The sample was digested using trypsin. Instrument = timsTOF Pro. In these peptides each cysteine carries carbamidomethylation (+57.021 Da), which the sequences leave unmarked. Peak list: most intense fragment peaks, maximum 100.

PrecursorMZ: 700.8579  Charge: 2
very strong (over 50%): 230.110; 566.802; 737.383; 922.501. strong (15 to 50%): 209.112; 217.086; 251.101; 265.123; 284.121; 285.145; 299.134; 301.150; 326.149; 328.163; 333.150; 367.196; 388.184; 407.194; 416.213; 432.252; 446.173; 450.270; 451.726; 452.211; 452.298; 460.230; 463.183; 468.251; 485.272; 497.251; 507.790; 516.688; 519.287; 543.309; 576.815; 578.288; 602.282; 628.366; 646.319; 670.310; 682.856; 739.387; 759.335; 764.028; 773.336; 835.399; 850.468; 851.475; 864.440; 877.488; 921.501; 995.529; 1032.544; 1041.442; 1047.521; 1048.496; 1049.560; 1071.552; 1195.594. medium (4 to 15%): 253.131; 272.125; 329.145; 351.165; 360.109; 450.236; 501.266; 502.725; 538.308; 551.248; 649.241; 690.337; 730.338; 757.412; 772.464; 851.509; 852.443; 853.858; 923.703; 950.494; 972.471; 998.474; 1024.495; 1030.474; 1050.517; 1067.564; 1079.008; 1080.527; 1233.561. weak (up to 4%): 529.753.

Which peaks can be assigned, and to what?
mz,ion
450.270,y4
737.383,y7 +AES
850.468,y8 +I
921.501,y9 +A
1049.560,y10 +Q
251.101,b2 +YS
551.248,b5 +TQA
1050.517,b10
519.287,y5-H2O
1032.544,y10-NH3
566.802,y11-H2O++
463.183,b4-NH3
646.319,b6-H2O
301.150,internal TQA
388.184,internal STQA

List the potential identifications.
{"YSTQAIAESVGFK": "confident"}

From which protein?
Helix-turn-helix domain-containing protein (SAMN05444388_101657, A0A1M5H1C5), residues 549 to 561 (shared; other genes: 1).